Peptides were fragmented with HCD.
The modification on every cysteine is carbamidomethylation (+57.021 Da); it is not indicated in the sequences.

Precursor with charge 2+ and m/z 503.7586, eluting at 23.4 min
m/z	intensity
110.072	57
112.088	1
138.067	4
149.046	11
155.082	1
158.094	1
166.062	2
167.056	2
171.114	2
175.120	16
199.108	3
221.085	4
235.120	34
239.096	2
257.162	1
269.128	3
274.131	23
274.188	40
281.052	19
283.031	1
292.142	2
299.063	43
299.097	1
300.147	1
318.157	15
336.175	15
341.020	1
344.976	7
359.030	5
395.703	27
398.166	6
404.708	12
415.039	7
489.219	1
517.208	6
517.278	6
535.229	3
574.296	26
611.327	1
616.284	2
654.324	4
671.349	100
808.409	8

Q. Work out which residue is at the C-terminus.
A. Arginine, written R.

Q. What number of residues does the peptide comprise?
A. Residue count: 9.

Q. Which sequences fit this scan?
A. TPHPGNEVR 99%

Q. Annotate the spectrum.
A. y6 (671.349), imm(H) (110.072), y2 (274.188), PH internal (235.120), y7-H2O^2 (395.703), y5 (574.296), y1 (175.120), y6^2 (336.175), b3-H2O (318.157), y7^2 (404.708), y7 (808.409), PGNE internal (398.166), y4 (517.278), y6-NH3 (654.324), b2 (199.108), PGN internal (269.128), a2 (171.114), HPG internal (292.142), PG internal (155.082), y1-NH3 (158.094), y2-NH3 (257.162), imm(R-NH3) (112.088)

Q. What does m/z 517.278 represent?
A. The peak at m/z 517.278 comes from y4, that is, the last 4 residues (NEVR), charge 1+.

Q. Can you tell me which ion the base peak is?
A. m/z 671.349 = y6; the last 6 residues (PGNEVR), charge 1+.

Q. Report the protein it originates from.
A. Methyl-CpG-binding domain protein 3-like 1 (MBD3L1, Q8WWY6), residues 43 to 51.

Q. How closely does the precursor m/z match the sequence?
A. The calculated value is m/z 503.7569, and the resulting error is +3.4 ppm.